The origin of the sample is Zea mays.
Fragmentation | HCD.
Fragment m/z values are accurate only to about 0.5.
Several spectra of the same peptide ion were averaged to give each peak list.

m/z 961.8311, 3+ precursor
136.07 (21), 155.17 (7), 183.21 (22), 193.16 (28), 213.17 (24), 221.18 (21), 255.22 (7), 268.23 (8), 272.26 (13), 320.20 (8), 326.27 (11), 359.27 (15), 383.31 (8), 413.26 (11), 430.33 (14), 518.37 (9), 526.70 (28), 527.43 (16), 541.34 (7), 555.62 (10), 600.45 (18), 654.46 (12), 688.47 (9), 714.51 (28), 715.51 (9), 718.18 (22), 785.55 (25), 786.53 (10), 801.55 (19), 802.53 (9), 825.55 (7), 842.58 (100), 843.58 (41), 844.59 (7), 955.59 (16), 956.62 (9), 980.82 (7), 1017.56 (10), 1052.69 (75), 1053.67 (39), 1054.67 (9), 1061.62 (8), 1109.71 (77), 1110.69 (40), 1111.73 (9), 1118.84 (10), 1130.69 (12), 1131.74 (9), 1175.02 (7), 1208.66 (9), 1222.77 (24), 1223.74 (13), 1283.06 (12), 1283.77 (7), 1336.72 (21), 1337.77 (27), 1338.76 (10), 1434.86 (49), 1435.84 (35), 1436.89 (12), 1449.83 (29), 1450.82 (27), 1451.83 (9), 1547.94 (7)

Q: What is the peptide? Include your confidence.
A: GYVSEIFGAHFQLPDLGPIGANGLASPR (firm)

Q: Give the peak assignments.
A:
| m/z | ion |
|---|---|
| 136.07 | Y immonium |
| 193.16 | a2 |
| 221.18 | b2 |
| 255.22 | y2-17 |
| 272.26 | y2 |
| 320.20 | b3 |
| 359.27 | y3 |
| 413.26 | y4-17 |
| 430.33 | y4 |
| 555.62 | y12^2 |
| 600.45 | y6 |
| 654.46 | y19^3 |
| 714.51 | y7 |
| 715.51 | y7+i |
| 718.18 | y15^2 |
| 785.55 | y8 |
| 786.53 | y8+i |
| 842.58 | y9 |
| 843.58 | y9+i |
| 955.59 | y10 |
| 956.62 | y10+i |
| 980.82 | y19^2 |
| 1052.69 | y11 |
| 1053.67 | y11+i |
| 1061.62 | b10 |
| 1109.71 | y12 |
| 1110.69 | y12+i |
| 1175.02 | y23^2 |
| 1208.66 | b11 |
| 1222.77 | y13 |
| 1223.74 | y13+i |
| 1283.06 | y25^2 |
| 1336.72 | b12 |
| 1337.77 | y14 |
| 1338.76 | y14+i |
| 1434.86 | y15 |
| 1435.84 | y15+i |
| 1449.83 | b13 |
| 1450.82 | b13+i |
| 1547.94 | y16 |

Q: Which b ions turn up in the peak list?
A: b2, b3, b10, b11, b12 and b13.

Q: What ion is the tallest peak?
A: That's y9 at m/z 842.58, in other words the last 9 residues (GANGLASPR), charge 1+.

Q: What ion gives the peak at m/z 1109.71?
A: m/z 1109.71 = y12; the last 12 residues (GPIGANGLASPR), charge 1+.

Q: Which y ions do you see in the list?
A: y2, y3, y4, y6, y7, y8, y9, y10, y11, y12, y13, y14, y15, y16, y19, y23 and y25.